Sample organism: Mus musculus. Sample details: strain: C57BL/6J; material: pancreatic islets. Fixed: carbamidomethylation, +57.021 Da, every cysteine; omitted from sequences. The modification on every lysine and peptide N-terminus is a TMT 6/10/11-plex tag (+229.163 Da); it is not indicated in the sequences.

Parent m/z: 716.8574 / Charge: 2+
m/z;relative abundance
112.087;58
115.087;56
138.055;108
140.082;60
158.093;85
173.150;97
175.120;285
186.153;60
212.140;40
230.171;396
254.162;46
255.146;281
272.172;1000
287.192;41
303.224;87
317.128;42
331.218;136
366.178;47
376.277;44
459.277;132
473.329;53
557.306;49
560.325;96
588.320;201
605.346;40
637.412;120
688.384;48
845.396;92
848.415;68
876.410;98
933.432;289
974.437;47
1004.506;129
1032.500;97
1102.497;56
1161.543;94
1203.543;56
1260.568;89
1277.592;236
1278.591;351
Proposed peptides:
#1 TQEQCGVEPR	99%
PTMs: only the fixed ones | Error: +1.6 ppm | Explained intensity: 71% | Backbone bonds with an ion: 8 of 9 | Measured neutral mass: 1431.700 Da | Residues the ladder does not order: Q4-C5
Interpreted peaks:
mz,ion
112.087,immonium R-NH3
158.093,y1-NH3
175.120,y1
230.171,tag ion
254.162,y2-H2O
255.146,y2-NH3
272.172,y2
303.224,a1
317.128,internal CGV
331.218,b1
459.277,b2
557.306,y5
560.325,a3
588.320,b3
845.396,y7
848.415,a5
876.410,b5
933.432,b6
974.437,y8
1004.506,a7
1032.500,b7
1102.497,y9
1161.543,b8